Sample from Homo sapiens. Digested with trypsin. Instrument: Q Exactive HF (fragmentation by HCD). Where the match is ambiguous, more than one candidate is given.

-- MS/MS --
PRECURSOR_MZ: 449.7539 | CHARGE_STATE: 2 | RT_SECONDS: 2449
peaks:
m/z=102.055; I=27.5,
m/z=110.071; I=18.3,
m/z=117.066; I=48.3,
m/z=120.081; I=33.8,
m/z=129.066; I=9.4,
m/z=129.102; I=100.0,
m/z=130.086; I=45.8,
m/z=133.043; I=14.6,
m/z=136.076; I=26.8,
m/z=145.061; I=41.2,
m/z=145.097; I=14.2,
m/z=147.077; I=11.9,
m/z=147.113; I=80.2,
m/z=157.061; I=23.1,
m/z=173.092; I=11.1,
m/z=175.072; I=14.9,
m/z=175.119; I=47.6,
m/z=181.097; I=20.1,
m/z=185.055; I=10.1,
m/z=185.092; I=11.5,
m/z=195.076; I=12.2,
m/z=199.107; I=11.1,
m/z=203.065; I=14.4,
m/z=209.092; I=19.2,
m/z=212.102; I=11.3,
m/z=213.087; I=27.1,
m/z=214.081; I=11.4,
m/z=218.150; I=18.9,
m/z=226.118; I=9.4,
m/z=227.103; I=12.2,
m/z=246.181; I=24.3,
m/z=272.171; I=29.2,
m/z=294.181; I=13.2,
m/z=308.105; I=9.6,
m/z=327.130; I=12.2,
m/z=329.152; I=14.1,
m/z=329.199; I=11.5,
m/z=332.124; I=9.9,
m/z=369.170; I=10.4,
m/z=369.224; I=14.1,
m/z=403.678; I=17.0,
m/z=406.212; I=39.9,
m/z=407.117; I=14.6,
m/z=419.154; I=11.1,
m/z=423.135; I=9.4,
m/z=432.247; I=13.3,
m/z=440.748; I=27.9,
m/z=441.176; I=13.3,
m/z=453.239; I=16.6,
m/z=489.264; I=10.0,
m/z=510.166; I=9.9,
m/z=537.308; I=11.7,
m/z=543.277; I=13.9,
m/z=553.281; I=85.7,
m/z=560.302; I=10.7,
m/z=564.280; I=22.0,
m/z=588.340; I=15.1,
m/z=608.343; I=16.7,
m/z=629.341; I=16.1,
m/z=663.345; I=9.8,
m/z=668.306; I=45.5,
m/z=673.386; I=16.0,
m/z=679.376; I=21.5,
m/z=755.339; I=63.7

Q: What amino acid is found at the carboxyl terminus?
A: It is lysine (K).

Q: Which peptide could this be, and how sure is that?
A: QPLQDVAK (almost certain)

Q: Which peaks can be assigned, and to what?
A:
  129.102 y1-H2O
  130.086 y1-NH3
  147.113 y1
  209.092 b2-NH3
  218.150 y2
  226.118 b2
  432.247 y4
  440.748 precursor-H2O^2+
  543.277 y5-NH3
  560.302 y5
  564.280 b5-H2O
  663.345 b6-H2O
  673.386 y6

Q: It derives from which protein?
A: Regulator of G-protein signaling 6 (RGS6, P49758), residues 375 to 382.

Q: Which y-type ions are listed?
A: y1, y2, y4, y5 and y6.

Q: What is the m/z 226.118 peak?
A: The annotation at m/z 226.118 is b2, which stands for the first 2 residues (QP), charge 1+.